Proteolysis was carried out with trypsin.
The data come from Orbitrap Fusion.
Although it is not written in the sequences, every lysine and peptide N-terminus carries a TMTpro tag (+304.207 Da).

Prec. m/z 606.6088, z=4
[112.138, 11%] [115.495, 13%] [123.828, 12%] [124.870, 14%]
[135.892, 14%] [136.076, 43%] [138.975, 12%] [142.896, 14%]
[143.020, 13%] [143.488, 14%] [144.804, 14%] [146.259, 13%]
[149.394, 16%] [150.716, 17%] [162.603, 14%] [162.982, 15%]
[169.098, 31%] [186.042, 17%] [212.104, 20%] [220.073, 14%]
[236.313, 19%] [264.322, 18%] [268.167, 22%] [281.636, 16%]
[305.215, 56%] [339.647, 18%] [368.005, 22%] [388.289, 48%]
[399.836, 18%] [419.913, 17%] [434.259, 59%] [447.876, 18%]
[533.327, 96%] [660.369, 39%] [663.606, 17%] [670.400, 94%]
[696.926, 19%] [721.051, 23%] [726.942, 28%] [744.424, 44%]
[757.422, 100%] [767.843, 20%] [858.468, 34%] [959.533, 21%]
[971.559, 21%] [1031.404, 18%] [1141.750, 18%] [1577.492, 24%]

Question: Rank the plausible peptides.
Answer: EVPNYKLITPAVVSER, very high

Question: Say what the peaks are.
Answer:
757.422 y7
533.327 b2
670.400 b6(2+)
434.259 b1
305.215 tag ion
744.424 b4
136.076 imm Y
660.369 y6
858.468 y8
169.098 int. PA
726.942 b7(2+)
268.167 int. PAV
971.559 y9
212.104 int. PN

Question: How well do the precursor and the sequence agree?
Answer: Taking 606.6093 as the calculated m/z, the error equals -0.8 ppm.